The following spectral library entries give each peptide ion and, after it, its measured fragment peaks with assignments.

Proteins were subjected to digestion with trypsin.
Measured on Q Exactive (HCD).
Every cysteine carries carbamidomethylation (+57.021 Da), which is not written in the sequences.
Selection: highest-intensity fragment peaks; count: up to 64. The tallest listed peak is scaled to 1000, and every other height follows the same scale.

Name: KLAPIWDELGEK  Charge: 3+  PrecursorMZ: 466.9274
97.481	174,
101.072	103,
102.056	121 Imm-E,
104.071	147,
110.072	115,
120.082	411,
129.103	542 y1-H2O,
130.066	166,
130.087	117 y1-NH3,
136.076	169,
141.103	68,
144.066	76,
147.113	245 y1,
159.092	1000 Imm-W,
166.087	153,
170.061	111,
171.113	78 internal-LG,
173.129	93,
175.120	135,
178.054	207,
181.134	151,
182.082	81,
183.150	97 internal-PI-CO,
187.087	241,
187.145	117,
194.118	75,
197.129	79 b4-NH3^2+,
201.124	204,
207.113	69,
211.145	88 internal-PI,
215.140	145,
217.083	75 internal-DE-CO,
229.119	85,
231.099	121,
242.140	179,
245.078	118 internal-DE,
248.187	93,
251.069	214,
265.156	68,
267.160	117,
274.112	73,
276.157	70 y2,
282.182	92 internal-LAP,
285.088	70,
295.214	79 b3-H2O,
302.115	71 internal-WD,
313.225	271 b3,
333.178	280 y3,
337.213	69,
354.240	113,
410.277	277 b4,
419.133	115,
430.197	205 y7-NH3^2+,
446.262	254 y4,
448.183	90,
449.314	294,
495.366	100 a5,
523.362	574 b5,
557.296	126 y5-H2O,
575.306	269 y5,
690.332	781 y6,
714.343	76,
718.413	122,
876.414	413 y7
Match probability: 0.99

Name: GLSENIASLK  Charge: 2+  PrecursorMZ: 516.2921
71.711	14,
72.082	77,
84.045	18 Imm-E-H2O,
84.082	49 Imm-K-NH3,
86.097	573 Imm-L/I,
87.056	28 Imm-N,
95.719	35,
97.482	17,
101.072	21,
102.056	23 Imm-E,
110.072	30,
120.082	72,
129.103	94 y1-H2O,
130.087	57 y1-NH3,
136.076	41,
143.119	1000 a2,
147.113	105 y1,
157.134	66 internal-IA-CO,
159.113	86,
171.114	354 b2,
173.129	25 internal-LS-CO,
175.120	27,
185.129	60 internal-IA,
185.166	70,
187.108	23,
189.088	79 internal-SE-CO,
199.072	28 internal-SE-H2O,
200.140	15,
201.124	27 internal-LS,
213.124	17,
213.161	39,
217.083	101 internal-SE,
217.135	19,
240.135	26 b3-H2O,
256.167	18,
258.146	55 b3,
260.198	48 y2,
272.173	17,
331.127	31 internal-SEN,
341.183	15,
347.230	135 y3,
369.178	28 b4-H2O,
418.268	143 y4,
422.234	57 y8-H2O^2+,
423.704	15,
431.239	31 y8^2+,
441.773	33,
442.274	51,
444.211	20 internal-LSEN,
466.195	17,
478.777	14 y9-H2O^2+,
498.281	26,
498.777	30,
507.287	117 parent-H2O^2+,
531.352	77 y5,
541.288	15,
576.807	16,
602.280	18,
628.370	16 y6-NH3,
645.396	270 y6,
756.430	19 y7-H2O,
774.439	129 y7,
843.462	37 y8-H2O,
861.471	652 y8
Match probability: 0.99